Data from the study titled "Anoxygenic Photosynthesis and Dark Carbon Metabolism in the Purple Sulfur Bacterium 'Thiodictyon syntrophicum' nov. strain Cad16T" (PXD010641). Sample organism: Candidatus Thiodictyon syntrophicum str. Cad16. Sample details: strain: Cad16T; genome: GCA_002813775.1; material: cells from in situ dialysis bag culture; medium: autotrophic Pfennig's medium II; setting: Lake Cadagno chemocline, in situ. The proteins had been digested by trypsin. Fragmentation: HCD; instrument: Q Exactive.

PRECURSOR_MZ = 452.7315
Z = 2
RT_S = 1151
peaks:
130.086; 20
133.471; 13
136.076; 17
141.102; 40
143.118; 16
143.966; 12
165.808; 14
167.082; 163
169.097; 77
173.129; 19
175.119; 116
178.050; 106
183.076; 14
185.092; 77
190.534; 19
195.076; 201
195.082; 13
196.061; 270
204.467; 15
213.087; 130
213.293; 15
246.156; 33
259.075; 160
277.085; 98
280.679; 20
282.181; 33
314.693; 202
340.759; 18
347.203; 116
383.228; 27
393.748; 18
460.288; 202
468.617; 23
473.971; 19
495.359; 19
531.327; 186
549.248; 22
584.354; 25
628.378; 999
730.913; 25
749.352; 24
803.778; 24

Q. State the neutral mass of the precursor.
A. 903.448 Da, which is the difference m/z − 1.00728 multiplied by 2.

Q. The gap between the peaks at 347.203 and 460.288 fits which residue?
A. Here the gap is 113.085, a match for leucine or isoleucine (L/I) with its residue mass of 113.084.

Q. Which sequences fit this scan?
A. EM[+15.9949]PALTAR
Confidence: near certain

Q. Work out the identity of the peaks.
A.
y6+	628.378
y6++	314.693
y4+	460.288
y5+	531.327
b2-H2O+	259.075
b2-CH4SO+	213.087
y1+	175.119
y3+	347.203
b2+	277.085
int PA	169.097
int PA-CO	141.102
y2+	246.156
int PAL	282.181
int PALT	383.228

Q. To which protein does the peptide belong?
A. Ni/Fe hydrogenase subunit alpha (THSYN_09530, A0A2K8U6F4), residues 53 to 60.

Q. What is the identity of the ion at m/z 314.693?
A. For m/z 314.693, the assignment is y6++: the last 6 residues (PALTAR), charge 2+.

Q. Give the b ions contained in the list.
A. b2.